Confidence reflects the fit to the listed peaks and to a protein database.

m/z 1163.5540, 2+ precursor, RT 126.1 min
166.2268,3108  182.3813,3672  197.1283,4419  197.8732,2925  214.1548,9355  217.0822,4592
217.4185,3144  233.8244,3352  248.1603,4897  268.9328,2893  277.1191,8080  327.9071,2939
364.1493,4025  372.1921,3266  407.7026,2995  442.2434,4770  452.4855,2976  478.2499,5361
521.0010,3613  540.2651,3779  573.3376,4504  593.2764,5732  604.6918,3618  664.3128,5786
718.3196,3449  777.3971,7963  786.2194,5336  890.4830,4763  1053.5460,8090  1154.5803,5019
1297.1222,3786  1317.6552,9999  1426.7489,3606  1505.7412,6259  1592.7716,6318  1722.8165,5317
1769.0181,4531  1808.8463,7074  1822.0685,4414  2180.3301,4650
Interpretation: QLFESESSTYTYLLADTETK
Probability: 99%
Lower-ranked matches: none close
Mods: none
Intensity explained: 52%
Bond coverage: 11 of 19
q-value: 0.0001
Species: Sparus aurata
Residues whose order the peaks leave open: Q1-E4, S5-E6, S8-T9, Y10-T11, T17-E18, T19-K20
Peaks accounted for: {"1317.6552": "y11", "214.1548": "a2", "1053.5460": "y9", "277.1191": "int FE", "777.3971": "y7", "1808.8463": "y16", "1592.7716": "y14", "1505.7412": "y13", "664.3128": "y6", "593.2764": "y5", "478.2499": "y4", "248.1603": "y2", "890.4830": "y8", "217.0822": "int ES", "364.1493": "int FES", "372.1921": "b3-NH3"}

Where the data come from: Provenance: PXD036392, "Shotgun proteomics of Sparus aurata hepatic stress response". The sample analysed here came from Sparus aurata. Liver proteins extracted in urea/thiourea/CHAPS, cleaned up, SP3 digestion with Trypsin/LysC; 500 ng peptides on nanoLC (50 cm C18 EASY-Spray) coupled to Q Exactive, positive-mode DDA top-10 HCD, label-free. Conditions of this sample: material: liver; trial: net handling; time: 45 days. Proteins were proteolysed with trypsin. Spectra were acquired on Q Exactive.